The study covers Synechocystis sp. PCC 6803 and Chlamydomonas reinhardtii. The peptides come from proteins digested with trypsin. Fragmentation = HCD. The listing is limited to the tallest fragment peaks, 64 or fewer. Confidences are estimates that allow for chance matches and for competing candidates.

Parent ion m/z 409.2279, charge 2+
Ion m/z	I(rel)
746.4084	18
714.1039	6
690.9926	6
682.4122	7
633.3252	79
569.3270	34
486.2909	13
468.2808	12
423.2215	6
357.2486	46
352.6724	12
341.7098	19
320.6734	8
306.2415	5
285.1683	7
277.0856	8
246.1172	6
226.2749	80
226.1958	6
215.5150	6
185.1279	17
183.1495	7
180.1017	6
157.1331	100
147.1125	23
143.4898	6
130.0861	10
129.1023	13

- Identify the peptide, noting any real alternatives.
  ALM(+15.99)EPLK
Match probability: 99%

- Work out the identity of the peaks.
  m/z 129.1023: y1-H2O
m/z 130.0861: y1-NH3
m/z 147.1125: y1
m/z 157.1331: a2
m/z 185.1279: b2
m/z 277.0856: internal M(+15.99)E
m/z 357.2486: y3
m/z 468.2808: y4-H2O
m/z 486.2909: y4
m/z 569.3270: y5-CH4SO
m/z 633.3252: y5
m/z 682.4122: y6-CH4SO
m/z 746.4084: y6

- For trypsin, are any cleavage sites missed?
  Count: 0.

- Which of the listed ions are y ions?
  y1, y3, y4, y5 and y6.

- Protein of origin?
  30S ribosomal protein 3, chloroplastic (CHLRE_02g083950v5, A8I8A3, Chlamydomonas reinhardtii), residues 162 to 168.